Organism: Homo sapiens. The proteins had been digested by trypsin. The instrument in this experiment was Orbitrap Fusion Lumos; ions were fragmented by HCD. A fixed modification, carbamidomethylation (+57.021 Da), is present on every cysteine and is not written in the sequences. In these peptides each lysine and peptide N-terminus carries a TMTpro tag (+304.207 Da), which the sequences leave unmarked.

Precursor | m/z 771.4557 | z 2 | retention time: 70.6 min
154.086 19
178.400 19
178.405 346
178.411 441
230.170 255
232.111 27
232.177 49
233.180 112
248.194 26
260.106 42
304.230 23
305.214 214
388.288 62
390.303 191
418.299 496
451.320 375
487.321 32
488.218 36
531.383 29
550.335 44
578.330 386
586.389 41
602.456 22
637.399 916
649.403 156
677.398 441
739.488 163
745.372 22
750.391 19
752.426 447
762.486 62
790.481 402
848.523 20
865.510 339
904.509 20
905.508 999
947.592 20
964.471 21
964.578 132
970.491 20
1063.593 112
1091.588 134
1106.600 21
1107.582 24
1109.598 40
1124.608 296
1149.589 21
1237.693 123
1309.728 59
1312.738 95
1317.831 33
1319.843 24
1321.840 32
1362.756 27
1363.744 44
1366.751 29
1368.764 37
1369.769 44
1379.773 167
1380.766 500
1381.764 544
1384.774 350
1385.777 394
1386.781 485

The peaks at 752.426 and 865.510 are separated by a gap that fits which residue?
Spacing 113.084 -> leucine or isoleucine (L/I), residue mass 113.084.

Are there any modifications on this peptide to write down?
No modification to report.

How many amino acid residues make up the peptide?
A total of 7 residues.

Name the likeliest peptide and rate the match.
{"LCVIDWK": "almost certain, 99%"}

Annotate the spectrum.
int(CV-CO) 232.11, int(CV) 260.11, intact tag 305.21, a1+ 390.30, b1+ 418.30, y1+ 451.32, int(CVID) 488.22, a2+ 550.34, b2+ 578.33, y2+ 637.40, a3+ 649.40, b3+ 677.40, y3+ 752.43, a4+ 762.49, b4+ 790.48, y4+ 865.51, b5+ 905.51, y5+ 964.58, a6+ 1063.59, b6+ 1091.59, y6-H2O+ 1106.60, y6-NH3+ 1107.58, y6+ 1124.61